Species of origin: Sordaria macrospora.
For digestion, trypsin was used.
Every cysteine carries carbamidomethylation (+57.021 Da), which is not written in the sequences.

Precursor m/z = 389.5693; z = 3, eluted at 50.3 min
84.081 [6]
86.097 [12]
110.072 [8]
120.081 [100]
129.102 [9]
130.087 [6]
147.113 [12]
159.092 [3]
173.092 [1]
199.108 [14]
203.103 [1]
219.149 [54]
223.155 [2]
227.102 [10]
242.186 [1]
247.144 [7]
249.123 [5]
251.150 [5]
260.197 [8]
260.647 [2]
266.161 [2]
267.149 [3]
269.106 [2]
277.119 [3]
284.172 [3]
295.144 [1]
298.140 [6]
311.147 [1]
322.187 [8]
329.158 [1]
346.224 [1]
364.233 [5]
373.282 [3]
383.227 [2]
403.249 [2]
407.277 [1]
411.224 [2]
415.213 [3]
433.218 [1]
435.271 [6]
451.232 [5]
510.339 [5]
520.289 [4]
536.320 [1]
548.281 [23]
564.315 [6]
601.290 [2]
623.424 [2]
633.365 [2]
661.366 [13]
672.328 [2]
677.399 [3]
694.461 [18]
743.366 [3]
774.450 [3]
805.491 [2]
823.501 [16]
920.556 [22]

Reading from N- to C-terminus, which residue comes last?
Lysine, symbol K.

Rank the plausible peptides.
FVPEALHILK
Posterior probability: 0.99

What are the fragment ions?
120.081 imm. F; 219.149 a2; 548.281 internal PEALH; 920.556 y8; 694.461 y6; 823.501 y7; 199.108 internal PE-CO; 661.366 internal PEALHI; 147.113 y1; 86.097 imm. L/I; 227.102 internal PE; 129.102 y1-H2O; 260.197 y2; 322.187 internal ALH; 110.072 imm. H; 247.144 b2; 84.081 imm. K-NH3; 130.087 y1-NH3; 435.271 internal ALHI; 298.140 internal PEA; 510.339 y4; 251.150 internal LH; 451.232 internal EALH; 364.233 internal LHI; 373.282 y3; 411.224 internal PEAL; 623.424 y5; 805.491 y7-H2O; 223.155 internal LH-CO; 403.249 y7-H2O(2+); 242.186 y2-H2O